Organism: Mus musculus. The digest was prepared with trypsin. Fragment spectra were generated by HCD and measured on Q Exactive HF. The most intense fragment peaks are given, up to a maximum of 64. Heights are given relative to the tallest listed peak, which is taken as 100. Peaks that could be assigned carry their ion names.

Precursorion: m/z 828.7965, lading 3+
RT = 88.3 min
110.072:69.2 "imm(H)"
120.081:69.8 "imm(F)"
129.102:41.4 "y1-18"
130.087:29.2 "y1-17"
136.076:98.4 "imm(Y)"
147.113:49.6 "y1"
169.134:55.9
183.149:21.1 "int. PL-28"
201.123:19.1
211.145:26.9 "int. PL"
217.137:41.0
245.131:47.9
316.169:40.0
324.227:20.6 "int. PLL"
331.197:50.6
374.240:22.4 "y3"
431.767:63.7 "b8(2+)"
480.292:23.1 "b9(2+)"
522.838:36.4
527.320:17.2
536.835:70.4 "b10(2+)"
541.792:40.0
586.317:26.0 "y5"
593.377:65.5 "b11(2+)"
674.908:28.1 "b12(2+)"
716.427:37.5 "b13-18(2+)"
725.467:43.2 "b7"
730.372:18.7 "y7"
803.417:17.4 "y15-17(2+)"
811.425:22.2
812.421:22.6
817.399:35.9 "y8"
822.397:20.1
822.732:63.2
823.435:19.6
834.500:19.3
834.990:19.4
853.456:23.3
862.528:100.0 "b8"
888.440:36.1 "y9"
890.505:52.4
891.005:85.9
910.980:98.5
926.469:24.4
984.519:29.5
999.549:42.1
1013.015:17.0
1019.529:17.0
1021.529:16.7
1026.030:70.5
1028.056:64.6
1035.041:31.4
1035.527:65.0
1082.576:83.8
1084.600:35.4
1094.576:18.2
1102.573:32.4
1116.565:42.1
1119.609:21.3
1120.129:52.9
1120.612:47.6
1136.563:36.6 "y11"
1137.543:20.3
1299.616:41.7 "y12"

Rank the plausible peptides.
SVRAVVLHPLLYTFASGSPDNIK 99%

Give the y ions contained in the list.
y1, y3, y5, y7, y8, y9, y11 and y12.

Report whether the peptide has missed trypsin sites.
1, after R3.

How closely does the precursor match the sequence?
The m/z should be 828.7918 in theory, so the error is +5.6 ppm.